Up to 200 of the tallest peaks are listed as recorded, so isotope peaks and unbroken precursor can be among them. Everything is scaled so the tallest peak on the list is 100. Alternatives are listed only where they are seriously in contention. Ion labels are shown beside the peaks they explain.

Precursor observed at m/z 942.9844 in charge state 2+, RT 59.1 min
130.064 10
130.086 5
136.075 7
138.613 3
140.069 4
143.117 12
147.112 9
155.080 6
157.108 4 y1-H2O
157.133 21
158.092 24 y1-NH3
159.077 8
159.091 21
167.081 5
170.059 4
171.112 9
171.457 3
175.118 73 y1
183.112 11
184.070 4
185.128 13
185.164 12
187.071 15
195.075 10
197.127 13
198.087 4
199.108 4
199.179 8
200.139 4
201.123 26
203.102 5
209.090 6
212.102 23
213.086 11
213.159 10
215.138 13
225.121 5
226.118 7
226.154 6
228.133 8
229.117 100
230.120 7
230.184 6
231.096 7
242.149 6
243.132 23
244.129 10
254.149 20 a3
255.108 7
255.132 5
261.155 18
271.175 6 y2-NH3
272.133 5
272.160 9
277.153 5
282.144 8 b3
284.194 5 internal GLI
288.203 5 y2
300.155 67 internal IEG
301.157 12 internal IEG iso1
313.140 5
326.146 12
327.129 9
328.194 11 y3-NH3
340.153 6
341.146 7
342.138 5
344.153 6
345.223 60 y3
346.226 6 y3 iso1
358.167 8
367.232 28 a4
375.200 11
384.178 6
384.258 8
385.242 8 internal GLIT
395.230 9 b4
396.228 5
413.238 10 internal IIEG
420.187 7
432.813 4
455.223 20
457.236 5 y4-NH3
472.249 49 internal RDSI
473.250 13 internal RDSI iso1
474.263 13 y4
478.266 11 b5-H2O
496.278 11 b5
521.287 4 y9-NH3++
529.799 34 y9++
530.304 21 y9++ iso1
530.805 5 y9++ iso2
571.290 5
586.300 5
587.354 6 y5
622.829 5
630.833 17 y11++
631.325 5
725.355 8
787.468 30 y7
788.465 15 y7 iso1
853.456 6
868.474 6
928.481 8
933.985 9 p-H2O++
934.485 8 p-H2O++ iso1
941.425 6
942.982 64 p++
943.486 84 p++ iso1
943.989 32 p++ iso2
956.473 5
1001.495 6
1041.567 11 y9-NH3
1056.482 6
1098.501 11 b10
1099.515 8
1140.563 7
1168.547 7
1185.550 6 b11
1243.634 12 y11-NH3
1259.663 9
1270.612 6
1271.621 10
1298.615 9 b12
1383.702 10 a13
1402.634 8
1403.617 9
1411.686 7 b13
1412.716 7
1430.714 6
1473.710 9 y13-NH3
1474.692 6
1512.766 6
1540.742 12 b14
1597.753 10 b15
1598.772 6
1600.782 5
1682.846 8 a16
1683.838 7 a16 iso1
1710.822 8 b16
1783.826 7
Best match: (pyro)-QGLITESDRDSIIEGLR (99%)
PTMs: cyclisation to pyroglutamate on the N-terminus
Elemental formula: C79H133N23O30
Theoretical neutral mass: 1883.9589 Da
Precursor error: -2.5 ppm
Explained intensity: 51%
Bonds covered: 12 of 16
Precursor neutral mass: 1883.954 Da
Residues the ladder does not order: Q1-L3, S7-D8, R9-D10

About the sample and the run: Proteins were digested with trypsin. Fragment ions were generated by HCD.